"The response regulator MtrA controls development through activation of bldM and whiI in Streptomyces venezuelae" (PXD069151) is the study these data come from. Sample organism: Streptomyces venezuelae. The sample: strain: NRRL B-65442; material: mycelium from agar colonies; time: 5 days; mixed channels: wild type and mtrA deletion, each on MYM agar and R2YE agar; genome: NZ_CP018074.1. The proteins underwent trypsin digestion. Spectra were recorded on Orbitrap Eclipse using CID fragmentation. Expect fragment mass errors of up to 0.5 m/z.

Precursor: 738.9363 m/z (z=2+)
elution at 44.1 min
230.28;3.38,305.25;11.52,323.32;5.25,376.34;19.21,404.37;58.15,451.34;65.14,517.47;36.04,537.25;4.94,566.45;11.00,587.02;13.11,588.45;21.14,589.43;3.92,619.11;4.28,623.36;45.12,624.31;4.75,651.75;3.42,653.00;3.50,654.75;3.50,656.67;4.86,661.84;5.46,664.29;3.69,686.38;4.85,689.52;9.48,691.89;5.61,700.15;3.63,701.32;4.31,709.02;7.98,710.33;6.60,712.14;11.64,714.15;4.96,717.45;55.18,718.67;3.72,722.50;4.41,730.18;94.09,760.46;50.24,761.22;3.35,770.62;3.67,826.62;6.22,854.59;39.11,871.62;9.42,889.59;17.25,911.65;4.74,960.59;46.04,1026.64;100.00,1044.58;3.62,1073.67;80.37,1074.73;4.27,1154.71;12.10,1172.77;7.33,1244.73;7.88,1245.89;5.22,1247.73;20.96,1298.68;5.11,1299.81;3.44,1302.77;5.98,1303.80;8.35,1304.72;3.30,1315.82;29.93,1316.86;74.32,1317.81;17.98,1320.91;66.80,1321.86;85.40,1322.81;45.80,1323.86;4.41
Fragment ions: {"376.34": "a1", "404.37": "b1", "451.34": "y1", "517.47": "b2", "566.45": "y2", "588.45": "b3", "589.43": "b3+i", "623.36": "y3", "624.31": "y3+i", "689.52": "a4", "717.45": "b4", "730.18": "precursor-18(2+)", "760.46": "y4", "826.62": "a5", "854.59": "b5", "871.62": "y5-18", "889.59": "y5", "911.65": "b6", "960.59": "y6", "1026.64": "b7", "1073.67": "y7", "1074.73": "y7+i"}
Best candidate: (tmtpro)-VIAEHGDK(tmtpro) (0.99)
Chemical formula: C53[13C]14H111N13[15N]4O19 | Precursor error: -0.9 ppm | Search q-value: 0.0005 | Protein match: Phosphoribosyl isomerase A (priA, A0A5P2D8Q8) | Location: 118-125 | Taxon: Streptomyces venezuelae | Neutral mass: 1475.858 Da | Stretches of unproven order: none